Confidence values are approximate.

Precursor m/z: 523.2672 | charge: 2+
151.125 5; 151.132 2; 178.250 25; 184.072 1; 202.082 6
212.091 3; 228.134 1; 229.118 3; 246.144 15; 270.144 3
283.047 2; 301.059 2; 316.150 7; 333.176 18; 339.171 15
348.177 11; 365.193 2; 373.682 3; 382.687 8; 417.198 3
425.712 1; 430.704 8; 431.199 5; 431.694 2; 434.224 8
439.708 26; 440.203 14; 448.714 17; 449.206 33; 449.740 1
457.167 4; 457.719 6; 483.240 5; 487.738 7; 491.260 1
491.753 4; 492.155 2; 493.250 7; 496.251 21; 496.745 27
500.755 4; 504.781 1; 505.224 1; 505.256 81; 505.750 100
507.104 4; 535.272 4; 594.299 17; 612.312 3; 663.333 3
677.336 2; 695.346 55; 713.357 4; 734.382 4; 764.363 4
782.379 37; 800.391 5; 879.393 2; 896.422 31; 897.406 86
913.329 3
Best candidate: EPRQTTSNL
Reliability: near certain
Chemical formula: C42H72N14O17 | Calculated monoisotopic mass: 1044.5200 Da | Precursor error: -0.1 ppm | Backbone bonds with an ion: 6 of 8 | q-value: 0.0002 | Protein: 26S proteasome non-ATPase regulatory subunit 14 (PSMD14, O00487) | Position in protein: 173-181 | Species: Homo sapiens
Peak assignments:
151.125 5 = ?; 151.132 2 = ?; 178.250 25 = ?; 184.072 1 = int(SN-H2O); 202.082 6 = int(SN)
212.091 3 = ?; 228.134 1 = y_2-H2O; 229.118 3 = y_2-NH3; 246.144 15 = y_2; 270.144 3 = ?
283.047 2 = ?; 301.059 2 = ?; 316.150 7 = y_3-NH3; 333.176 18 = y_3; 339.171 15 = ?
348.177 11 = b_6-H2O^2+; 365.193 2 = b_3-H2O; 373.682 3 = ?; 382.687 8 = ?; 417.198 3 = y_4-NH3
425.712 1 = ?; 430.704 8 = ?; 431.199 5 = ?; 431.694 2 = ?; 434.224 8 = y_4
439.708 26 = ?; 440.203 14 = ?; 448.714 17 = b_8-H2O^2+; 449.206 33 = b_8-NH3^2+; 449.740 1 = y_8-H2O^2+
457.167 4 = ?; 457.719 6 = b_8^2+; 483.240 5 = ?; 487.738 7 = ?; 491.260 1 = ?
491.753 4 = ?; 492.155 2 = ?; 493.250 7 = b_4-H2O; 496.251 21 = ?; 496.745 27 = ?
500.755 4 = ?; 504.781 1 = ?; 505.224 1 = ?; 505.256 81 = ?; 505.750 100 = ?
507.104 4 = ?; 535.272 4 = y_5; 594.299 17 = b_5-H2O; 612.312 3 = b_5; 663.333 3 = y_6
677.336 2 = ?; 695.346 55 = b_6-H2O; 713.357 4 = b_6; 734.382 4 = ?; 764.363 4 = ?
782.379 37 = b_7-H2O; 800.391 5 = b_7; 879.393 2 = ?; 896.422 31 = b_8-H2O; 897.406 86 = b_8-NH3
913.329 3 = ?

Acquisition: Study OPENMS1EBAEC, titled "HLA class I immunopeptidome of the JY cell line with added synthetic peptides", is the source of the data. The sample was prepared from Homo sapiens. Experimental condition: strain: JY cell line. Protease treatment was omitted before the peptides were measured. Tandem mass spectra were obtained by CID.